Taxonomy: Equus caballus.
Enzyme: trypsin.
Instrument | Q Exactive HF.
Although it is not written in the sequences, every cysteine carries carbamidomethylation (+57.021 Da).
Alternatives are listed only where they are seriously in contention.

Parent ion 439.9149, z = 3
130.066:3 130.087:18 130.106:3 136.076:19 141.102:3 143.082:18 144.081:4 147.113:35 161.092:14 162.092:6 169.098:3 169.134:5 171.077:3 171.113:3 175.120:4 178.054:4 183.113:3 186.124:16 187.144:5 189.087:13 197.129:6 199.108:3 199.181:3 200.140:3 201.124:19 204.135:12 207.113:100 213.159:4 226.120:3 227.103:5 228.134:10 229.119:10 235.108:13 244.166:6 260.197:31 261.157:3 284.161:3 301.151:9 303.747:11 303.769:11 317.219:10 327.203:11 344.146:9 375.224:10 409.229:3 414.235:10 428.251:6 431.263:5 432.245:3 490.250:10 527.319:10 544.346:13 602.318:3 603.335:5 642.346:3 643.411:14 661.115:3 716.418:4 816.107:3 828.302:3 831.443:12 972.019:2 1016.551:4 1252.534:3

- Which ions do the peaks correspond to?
  147.113 y1
260.197 y2
375.224 y3
490.250 y4
603.335 y5
716.418 y6
831.443 y7
189.087 b2
602.318 b6
130.087 y1-NH3
171.077 b2-H2O
284.161 b3-H2O
161.092 a2
301.151 GKD internal
344.146 IDD internal
414.235 IGKD internal

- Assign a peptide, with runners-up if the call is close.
  STIGKDLIDDLK
Confidence: 99%

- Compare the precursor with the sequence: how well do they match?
  The error is +3.1 ppm relative to the theoretical m/z of 439.9135.